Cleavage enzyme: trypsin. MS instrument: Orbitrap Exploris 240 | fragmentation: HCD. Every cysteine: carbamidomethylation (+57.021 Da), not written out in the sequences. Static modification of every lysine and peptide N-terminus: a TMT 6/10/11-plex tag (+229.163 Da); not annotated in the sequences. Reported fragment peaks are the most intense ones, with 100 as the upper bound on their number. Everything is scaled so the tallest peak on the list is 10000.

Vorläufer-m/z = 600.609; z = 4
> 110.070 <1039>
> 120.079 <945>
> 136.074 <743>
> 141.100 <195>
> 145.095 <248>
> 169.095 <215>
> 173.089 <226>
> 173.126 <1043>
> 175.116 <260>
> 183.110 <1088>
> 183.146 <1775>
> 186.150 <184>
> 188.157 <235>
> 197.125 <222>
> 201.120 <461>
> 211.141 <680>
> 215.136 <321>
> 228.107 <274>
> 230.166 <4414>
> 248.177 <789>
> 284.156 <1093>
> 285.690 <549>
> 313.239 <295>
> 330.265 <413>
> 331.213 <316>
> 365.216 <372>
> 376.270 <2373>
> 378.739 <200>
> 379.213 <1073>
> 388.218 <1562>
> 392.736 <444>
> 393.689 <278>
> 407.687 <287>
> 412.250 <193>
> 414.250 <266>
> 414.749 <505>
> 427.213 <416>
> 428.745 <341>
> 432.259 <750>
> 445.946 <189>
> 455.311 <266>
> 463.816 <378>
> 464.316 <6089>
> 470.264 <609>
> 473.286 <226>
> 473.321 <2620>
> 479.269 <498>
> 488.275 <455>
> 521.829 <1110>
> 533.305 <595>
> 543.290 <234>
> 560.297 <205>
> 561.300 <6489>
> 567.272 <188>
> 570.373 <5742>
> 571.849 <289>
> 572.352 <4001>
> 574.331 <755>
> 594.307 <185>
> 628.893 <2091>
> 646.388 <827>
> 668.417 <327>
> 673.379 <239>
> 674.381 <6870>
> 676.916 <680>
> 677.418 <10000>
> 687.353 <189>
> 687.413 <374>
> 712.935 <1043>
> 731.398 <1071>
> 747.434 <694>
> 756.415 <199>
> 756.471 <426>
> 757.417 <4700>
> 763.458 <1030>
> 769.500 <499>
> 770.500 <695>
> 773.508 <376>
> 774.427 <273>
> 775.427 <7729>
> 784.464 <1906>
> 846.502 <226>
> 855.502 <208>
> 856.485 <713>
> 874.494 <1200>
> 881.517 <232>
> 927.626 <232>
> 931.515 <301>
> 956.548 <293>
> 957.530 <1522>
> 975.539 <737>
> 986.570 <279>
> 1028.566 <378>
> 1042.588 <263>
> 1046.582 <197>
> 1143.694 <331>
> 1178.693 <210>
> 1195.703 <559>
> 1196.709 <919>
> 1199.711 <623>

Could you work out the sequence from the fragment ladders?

The 4+ precursor at m/z 600.609 corresponds to a neutral mass of 2398.407 Da.

y ions in order from the C-terminus, measured from water plus a proton (19.018):
y1 376.270: +357.252 = K(+229.16)
y2 473.321: +97.051 = P
y3 570.373: +97.052 = P
y4 927.626: +357.253 = K(+229.16)
y6 1143.694: +216.068 = a mass that would fit D + T, or E + S
Step from the last y ion to MH+: 1255.72 = an unresolved gap

b series from the N-terminal end, starting value H+ (1.007):
b1 331.213: +330.206 = T with the terminal +229.16
b2 432.259: +101.046 = T
b3 561.300: +129.041 = E
b4 674.381: +113.081 = L/I
b5 775.427: +101.046 = T
b6 874.494: +99.067 = V
b7 975.539: +101.045 = T
b8 1046.582: +71.043 = A

Across the two ladders, b 1046.582 to the complement of y 1143.694: 210.15 = a mass that would fit L/I + P

These singly charged ions give only part of the sequence: TTELTVTA{210.15}{216.068}KPPK. L stands for leucine or isoleucine, which have the same mass.

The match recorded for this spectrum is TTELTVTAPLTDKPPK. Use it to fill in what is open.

- PL: calculated 210.137, observed 210.15
- TD: calculated 216.075, observed 216.068
The peptide's calculated mass is 2398.429 Da.

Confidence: 99%
Labelled peaks: 677.418 = y8^2; 775.427 = b5; 674.381 = b4; 561.300 = b3; 464.316 = y4^2; 570.373 = y3; 757.417 = b5-18; 230.166 = intact tag; 572.352 = y6^2; 473.321 = y2; 376.270 = y1; 628.893 = y7^2; 784.464 = PLTDK internal; 183.146 = PL-28 internal; 957.530 = b7-18; 874.494 = b6; 521.829 = y5^2; 183.110 = TV-18 internal; 173.126 = TV-28 internal; 712.935 = y9^2; 763.458 = y10^2; 646.388 = a4; 574.331 = TDK internal; 432.259 = b2; 975.539 = b7; 856.485 = b6-18; 747.434 = a5; 211.141 = PL internal; 533.305 = a3; 285.690 = y3^2; 201.120 = TV internal; 427.213 = PLTD internal; 1028.566 = b8-18; 687.413 = LTDK internal; 1143.694 = y6; 668.417 = y8-18^2; 215.136 = LT internal; 331.213 = b1; 414.250 = b2-18; 455.311 = y2-18; 145.095 = TA-28 internal; 543.290 = b3-18; 881.517 = PLTDKP internal; 927.626 = y4; 473.286 = DK internal; 846.502 = a6; 173.089 = TA internal; 197.125 = LT-18 internal; 169.095 = AP internal; 1046.582 = b8; 141.100 = AP-28 internal